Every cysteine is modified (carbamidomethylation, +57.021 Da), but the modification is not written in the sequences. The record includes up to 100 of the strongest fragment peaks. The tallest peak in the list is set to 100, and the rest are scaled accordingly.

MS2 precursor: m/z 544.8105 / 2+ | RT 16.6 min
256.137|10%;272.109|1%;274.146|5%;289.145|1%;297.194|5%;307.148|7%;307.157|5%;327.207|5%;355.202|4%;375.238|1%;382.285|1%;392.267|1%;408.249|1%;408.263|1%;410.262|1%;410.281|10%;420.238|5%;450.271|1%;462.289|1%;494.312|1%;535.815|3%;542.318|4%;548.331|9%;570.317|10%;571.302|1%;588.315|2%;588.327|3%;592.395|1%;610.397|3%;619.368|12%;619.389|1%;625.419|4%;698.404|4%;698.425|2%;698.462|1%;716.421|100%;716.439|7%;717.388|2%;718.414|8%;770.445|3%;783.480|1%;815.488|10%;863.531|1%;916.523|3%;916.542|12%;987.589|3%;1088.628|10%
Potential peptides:
1. TATVPAKLCK | confident, 99%
Modifications: only the fixed ones | Intensity explained: 69% | Precursor neutral mass: 1087.606 Da | Order taken from the database: T1-A2, K7-L8, C9-K10
Annotated peaks: y2 307.148 | y4 548.331 | y5 619.368 | y6 716.421 | y7 815.488 | y7^2+ 408.249 | y8 916.542 | b3 274.146 | b4-H2O 355.202 | precursor-H2O^2+ 535.815 | precursor 1088.628 | int PAK 297.194 | int PAKL 410.281 | int PAKLC 570.317

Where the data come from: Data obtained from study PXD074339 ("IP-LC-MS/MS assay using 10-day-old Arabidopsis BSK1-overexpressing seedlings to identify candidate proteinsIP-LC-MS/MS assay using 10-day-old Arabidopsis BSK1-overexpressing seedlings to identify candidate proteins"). The material is from Arabidopsis thaliana. Conditions of this sample: material: seedlings; time: 10 days; extract: anti-GFP immunoprecipitation. Proteolytic enzyme: trypsin. Measured on timsTOF Pro (CID).